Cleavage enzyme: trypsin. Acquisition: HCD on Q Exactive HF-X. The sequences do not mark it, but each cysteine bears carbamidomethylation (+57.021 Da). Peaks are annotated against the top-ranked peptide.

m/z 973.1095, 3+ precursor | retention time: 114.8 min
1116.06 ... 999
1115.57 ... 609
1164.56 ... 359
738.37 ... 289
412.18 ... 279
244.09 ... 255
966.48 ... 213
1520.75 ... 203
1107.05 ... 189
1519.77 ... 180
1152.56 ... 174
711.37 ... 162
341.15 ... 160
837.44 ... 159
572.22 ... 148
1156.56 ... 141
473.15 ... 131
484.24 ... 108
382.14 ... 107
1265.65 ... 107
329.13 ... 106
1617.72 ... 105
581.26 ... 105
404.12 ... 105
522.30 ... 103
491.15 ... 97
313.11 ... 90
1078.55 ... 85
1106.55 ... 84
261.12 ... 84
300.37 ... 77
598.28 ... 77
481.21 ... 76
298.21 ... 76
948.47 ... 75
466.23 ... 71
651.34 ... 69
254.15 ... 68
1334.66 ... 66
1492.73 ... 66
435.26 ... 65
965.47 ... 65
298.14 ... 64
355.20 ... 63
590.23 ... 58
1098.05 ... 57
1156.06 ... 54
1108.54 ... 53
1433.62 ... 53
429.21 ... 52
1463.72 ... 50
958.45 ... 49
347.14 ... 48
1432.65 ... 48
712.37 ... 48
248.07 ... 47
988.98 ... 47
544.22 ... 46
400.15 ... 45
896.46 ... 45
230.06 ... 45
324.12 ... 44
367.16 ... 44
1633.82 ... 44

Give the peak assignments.
mz,ion
298.21,y2 +FK[Label:2H(4)]
435.26,y3 +H
522.30,y4 +S
651.34,y5 +E
738.37,y6 +S
837.44,y7 +V
966.48,y8 +E
1152.56,y9 +W
1265.65,y10 +L
1432.65,y11 +S[Phospho]
1617.72,y13 +GQ
1164.56,y20^2
244.09,b3 +DGA
404.12,b4 +C
491.15,b5 +S
590.23,b6 +V
948.47,y8-18
1334.66,y11-98
1519.77,y13-98
988.98,y17-98^2
1115.57,y20-98^2
473.15,b5-18
572.22,b6-18
230.06,internal CS-18
248.07,internal CS
254.15,internal VPG
329.13,internal CSV-18
347.14,internal CSV
355.20,internal PGVT
484.24,internal PGVTE
598.28,internal PGVTEN
1116.06,y20-98^2 isotope

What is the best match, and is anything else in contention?
- DGACSVPGVTENLGQS[Phospho]LWEVSESHFK[Label:2H(4)] - confident, 98%

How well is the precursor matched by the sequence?
From the calculated m/z, 973.1052, an error of +4.4 ppm follows.